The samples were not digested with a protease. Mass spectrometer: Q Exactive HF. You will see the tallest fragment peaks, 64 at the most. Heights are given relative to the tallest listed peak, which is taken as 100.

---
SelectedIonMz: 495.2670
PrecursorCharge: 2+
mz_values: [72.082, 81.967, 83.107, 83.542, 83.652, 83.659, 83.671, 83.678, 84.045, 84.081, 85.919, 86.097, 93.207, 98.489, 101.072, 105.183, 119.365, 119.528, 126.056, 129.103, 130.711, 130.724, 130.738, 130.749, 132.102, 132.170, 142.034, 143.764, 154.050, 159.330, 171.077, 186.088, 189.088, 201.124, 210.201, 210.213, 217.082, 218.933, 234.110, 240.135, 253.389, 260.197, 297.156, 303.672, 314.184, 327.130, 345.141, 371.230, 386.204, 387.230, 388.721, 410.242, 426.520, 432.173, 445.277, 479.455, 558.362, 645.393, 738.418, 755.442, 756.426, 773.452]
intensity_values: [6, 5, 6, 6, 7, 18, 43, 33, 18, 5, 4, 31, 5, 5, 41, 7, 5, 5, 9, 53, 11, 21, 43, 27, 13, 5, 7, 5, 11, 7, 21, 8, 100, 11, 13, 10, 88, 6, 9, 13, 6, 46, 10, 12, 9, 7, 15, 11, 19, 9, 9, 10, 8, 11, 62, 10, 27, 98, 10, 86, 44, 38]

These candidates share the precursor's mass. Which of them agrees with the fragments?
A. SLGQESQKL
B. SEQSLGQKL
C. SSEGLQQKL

Choice B (SEQSLGQKL). Ion types: b and y; matched: 4 for A, 10 for B and 2 for C.

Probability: 0.99
Fragment matches: 84.045 (imm E-H2O); 84.081 (imm K-NH3); 86.097 (imm L/I); 101.072 (imm Q); 132.102 (y1+); 186.088 (internal GQ); 189.088 (a2+); 201.124 (internal SL); 217.082 (b2+); 260.197 (y2+); 314.184 (internal GQK); 327.130 (b3-H2O+); 345.141 (b3+); 371.230 (y3-NH3+); 386.204 (internal QSLG); 387.230 (y7++); 432.173 (b4+); 445.277 (y4+); 558.362 (y5+); 645.393 (y6+); 755.442 (y7-H2O+); 756.426 (y7-NH3+); 773.452 (y7+)